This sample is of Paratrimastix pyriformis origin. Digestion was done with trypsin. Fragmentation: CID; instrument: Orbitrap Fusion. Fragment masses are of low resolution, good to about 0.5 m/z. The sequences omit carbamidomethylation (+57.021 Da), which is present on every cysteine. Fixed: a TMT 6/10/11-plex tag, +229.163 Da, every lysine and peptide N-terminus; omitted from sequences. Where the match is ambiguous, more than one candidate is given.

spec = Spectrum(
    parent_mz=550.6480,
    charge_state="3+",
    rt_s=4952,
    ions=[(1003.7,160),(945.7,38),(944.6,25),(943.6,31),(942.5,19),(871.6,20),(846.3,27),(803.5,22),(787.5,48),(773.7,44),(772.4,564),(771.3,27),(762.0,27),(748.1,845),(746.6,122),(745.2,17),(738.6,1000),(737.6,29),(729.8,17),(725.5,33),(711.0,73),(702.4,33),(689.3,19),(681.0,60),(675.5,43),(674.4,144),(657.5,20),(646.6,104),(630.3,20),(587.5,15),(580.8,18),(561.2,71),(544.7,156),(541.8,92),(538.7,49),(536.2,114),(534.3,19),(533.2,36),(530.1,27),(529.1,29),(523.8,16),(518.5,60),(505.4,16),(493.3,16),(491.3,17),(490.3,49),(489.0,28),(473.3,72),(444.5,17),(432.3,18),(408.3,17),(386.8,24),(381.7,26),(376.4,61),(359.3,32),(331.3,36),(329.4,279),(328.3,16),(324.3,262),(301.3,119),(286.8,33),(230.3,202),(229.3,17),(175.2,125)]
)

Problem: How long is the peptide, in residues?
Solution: The peptide has 10 residues.

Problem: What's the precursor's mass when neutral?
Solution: 1648.922 Da, where the mass equals 3 times (m/z − 1.00728).

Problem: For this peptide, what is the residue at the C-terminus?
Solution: R (arginine).

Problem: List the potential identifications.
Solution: EMALLTDKDR
Confidence: near certain

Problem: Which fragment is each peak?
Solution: y1 at 175.2, y3++ at 324.3, a1 at 331.3, b1 at 359.3, y6++ at 489.0, b2 at 490.3, b2 13C at 491.3, precursor-H2O+++ at 544.7, b3 at 561.2, y9++ at 646.6, b4 at 674.4, b4 13C at 675.5, b8++ at 681.0, b9++ at 738.6, b5 at 787.5, b7 at 1003.7